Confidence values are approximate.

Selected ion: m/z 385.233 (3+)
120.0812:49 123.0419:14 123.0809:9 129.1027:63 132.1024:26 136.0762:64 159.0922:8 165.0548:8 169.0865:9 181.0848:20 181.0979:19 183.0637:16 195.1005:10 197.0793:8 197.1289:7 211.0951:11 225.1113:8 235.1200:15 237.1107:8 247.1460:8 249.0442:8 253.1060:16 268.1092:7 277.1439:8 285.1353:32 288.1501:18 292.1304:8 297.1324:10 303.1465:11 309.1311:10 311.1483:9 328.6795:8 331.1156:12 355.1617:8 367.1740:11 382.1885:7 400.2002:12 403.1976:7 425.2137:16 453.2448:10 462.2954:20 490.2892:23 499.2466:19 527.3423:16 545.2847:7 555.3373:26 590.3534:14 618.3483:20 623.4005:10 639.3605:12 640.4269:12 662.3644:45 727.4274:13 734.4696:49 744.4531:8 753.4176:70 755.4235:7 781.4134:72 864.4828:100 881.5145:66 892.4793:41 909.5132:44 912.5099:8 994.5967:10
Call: KYQPRVHII
Certainty: high
Chemical formula: C54H88N16O12 | Matched intensity: 24% | Cleavages seen: 3 of 8 | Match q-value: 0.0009 | Taxon: Homo sapiens | Precursor neutral mass: 1152.677 Da | Order taken from the database: K1-Q3, P4-H7
Explained peaks: 881.5145: a7, 136.0762: Y immonium, 734.4696: y6, 909.5132: b7, 892.4793: b7-NH3, 132.1024: y1, 328.6795: b5-NH3(2+), 403.1976: b3-NH3, 755.4235: b6-NH3

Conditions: This one is from Homo sapiens. Experimental condition: material: lung tumor tissue; clinical group: non-small cell lung carcinoma; extract: MHC class I immunoprecipitation (W6/32), eluted peptides. These are peptides measured without any protease digest. The measurements were made on orbitrap.